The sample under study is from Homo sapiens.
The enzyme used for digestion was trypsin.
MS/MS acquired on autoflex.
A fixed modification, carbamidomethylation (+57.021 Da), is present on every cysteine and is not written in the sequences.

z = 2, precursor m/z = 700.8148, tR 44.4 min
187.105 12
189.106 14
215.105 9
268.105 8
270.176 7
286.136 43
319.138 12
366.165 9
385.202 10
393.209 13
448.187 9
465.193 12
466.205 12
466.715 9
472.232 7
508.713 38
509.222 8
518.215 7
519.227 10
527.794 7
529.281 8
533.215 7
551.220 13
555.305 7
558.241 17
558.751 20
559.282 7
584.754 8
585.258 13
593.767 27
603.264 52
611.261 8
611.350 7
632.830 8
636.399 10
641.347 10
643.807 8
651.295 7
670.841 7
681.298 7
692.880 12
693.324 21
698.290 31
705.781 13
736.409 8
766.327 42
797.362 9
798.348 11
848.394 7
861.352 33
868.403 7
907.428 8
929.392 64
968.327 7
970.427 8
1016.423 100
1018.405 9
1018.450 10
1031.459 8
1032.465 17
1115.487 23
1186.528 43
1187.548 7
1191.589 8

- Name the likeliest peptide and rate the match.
  DVAVSYYHFYH (99%)

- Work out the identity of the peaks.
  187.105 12 a2
189.106 14 unassigned
215.105 9 b2
268.105 8 unassigned
270.176 7 unassigned
286.136 43 b3
319.138 12 y2
366.165 9 unassigned
385.202 10 b4
393.209 13 unassigned
448.187 9 unassigned
465.193 12 y6(2+)
466.205 12 y3
466.715 9 unassigned
472.232 7 b5
508.713 38 y7(2+)
509.222 8 unassigned
518.215 7 unassigned
519.227 10 unassigned
527.794 7 unassigned
529.281 8 unassigned
533.215 7 unassigned
551.220 13 SYYH internal
555.305 7 unassigned
558.241 17 y8(2+)
558.751 20 unassigned
559.282 7 unassigned
584.754 8 y9-18(2+)
585.258 13 unassigned
593.767 27 y9(2+)
603.264 52 y4
611.261 8 YYHF internal
611.350 7 unassigned
632.830 8 unassigned
636.399 10 unassigned
641.347 10 unassigned
643.807 8 unassigned
651.295 7 unassigned
670.841 7 unassigned
681.298 7 unassigned
692.880 12 unassigned
693.324 21 unassigned
698.290 31 unassigned
705.781 13 unassigned
736.409 8 unassigned
766.327 42 y5
797.362 9 unassigned
798.348 11 b7
848.394 7 unassigned
861.352 33 unassigned
868.403 7 unassigned
907.428 8 unassigned
929.392 64 y6
968.327 7 unassigned
970.427 8 unassigned
1016.423 100 y7
1018.405 9 unassigned
1018.450 10 unassigned
1031.459 8 unassigned
1032.465 17 unassigned
1115.487 23 y8
1186.528 43 y9
1187.548 7 unassigned
1191.589 8 unassigned